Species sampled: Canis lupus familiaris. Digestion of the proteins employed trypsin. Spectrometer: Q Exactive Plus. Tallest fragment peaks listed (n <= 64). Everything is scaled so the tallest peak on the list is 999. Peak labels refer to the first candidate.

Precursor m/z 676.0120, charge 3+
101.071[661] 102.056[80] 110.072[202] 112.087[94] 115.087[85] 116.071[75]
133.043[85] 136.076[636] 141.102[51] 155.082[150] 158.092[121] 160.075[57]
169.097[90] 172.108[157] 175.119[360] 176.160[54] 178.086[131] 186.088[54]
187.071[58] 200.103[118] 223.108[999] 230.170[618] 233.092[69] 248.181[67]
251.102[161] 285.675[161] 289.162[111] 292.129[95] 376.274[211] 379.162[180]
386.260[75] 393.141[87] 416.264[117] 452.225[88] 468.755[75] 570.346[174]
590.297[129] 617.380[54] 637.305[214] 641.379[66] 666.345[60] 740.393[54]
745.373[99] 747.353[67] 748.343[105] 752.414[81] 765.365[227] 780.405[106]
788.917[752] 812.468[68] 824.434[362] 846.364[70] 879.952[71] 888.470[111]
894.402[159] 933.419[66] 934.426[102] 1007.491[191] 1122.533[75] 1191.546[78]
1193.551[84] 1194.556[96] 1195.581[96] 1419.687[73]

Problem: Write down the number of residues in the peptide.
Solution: 16 residues in total.

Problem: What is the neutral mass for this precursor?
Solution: A neutral mass of 2025.014 Da follows from (m/z − 1.00728) × 3.

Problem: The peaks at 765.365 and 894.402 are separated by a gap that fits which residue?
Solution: They sit 129.037 apart, and that matches glutamate (E) (residue mass 129.043).

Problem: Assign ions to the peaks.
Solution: 175.119: y1 +R, 289.162: y3 +GG, 452.225: y4 +Y, 637.305: y6 +GQ, 765.365: y7 +Q, 894.402: y8 +E, 1007.491: y9 +L, 740.393: y11(2+) +K[TMT6plex]D, 788.917: y12(2+) +P, 824.434: y13(2+) +A, 888.470: y14(2+) +Q, 251.102: b2 +SY, 379.162: b3 +Q, 158.092: y1-17, 748.343: y7-17, 780.405: y12-17(2+), 879.952: y14-17(2+), 233.092: b2-18, 223.108: a2, 141.102: int. AP-28, 169.097: int. AP, 172.108: int. QA-28, 186.088: int. QG, 200.103: int. QA, 292.129: int. YQ, 570.346: int. PK[TMT6plex]D, 641.379: int. APK[TMT6plex]D, 812.468: int. PK[TMT6plex]DLE, 101.071: Q immonium, 102.056: E immonium, 112.087: R-17 immonium, 136.076: Y immonium, 230.170: intact tag

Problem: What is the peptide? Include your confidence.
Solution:
1. SYQAPK[TMT6plex]DLEQGQYGGR [99%]